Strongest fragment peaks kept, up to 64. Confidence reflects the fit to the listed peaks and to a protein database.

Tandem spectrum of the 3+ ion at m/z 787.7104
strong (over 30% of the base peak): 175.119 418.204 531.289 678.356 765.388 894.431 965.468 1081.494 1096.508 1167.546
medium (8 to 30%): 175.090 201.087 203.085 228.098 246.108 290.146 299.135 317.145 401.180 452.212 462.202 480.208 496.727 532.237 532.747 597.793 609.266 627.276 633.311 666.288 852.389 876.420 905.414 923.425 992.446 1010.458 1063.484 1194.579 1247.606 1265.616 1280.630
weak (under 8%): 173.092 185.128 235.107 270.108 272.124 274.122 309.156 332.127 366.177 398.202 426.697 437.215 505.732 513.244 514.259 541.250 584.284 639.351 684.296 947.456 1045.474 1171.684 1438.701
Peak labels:
173.09 int(AE-CO)
175.09 int(AM-CO)
175.12 y1
185.13 int(AI)
201.09 int(AE)
203.09 int(AM)
228.10 b3-H2O
235.11 int(AY)
246.11 b3
274.12 int(AMA)
290.15 y2
299.14 b4-H2O
317.15 b4
332.13 int(MAE)
398.20 int(PAASA)
401.18 y3-NH3
418.20 y3
452.21 a5
462.20 b5-H2O
480.21 b5
514.26 y4-NH3
531.29 y4
609.27 b6-H2O
627.28 b6
666.29 b7-H2O
678.36 y5
684.30 b7
765.39 y6
852.39 b9
876.42 y7-H2O
894.43 y7
905.41 b10-H2O
923.43 b10
947.46 y8-H2O
965.47 y8
992.45 b11-H2O
1010.46 b11
1063.48 b12-H2O
1081.49 b12
1096.51 y9
1167.55 y10
1194.58 b13
1247.61 b14-H2O
1265.62 b14
1280.63 y11
1438.70 y13
Possible peptides:
#1 TGSAYFGPAASAIAMAESFLQDR, probability 99%
Modifications: none | Molecular formula: C104H157N27O34S | Theoretical neutral mass: 2360.1107 Da | Error: -0.6 ppm | Matched intensity: 86% | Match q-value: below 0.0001 | Source protein: Malate dehydrogenase (mdh, Q6ZZC6) | Organism: Myxococcus xanthus | Neutral mass: 2360.109 Da | Order taken from the database: T1-S3, P8-A9

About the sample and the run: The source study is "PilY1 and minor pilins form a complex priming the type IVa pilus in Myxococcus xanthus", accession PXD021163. Sampled organism(s): Myxococcus xanthus DK 1622. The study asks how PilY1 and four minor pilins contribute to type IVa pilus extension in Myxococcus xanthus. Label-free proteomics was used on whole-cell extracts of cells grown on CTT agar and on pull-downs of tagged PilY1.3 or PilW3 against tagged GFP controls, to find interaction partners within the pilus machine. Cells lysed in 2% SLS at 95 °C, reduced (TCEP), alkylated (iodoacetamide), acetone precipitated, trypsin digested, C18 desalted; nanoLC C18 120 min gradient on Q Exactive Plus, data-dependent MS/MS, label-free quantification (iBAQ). Sample details: strain: DK1622 derivative. Protease for the digest: trypsin.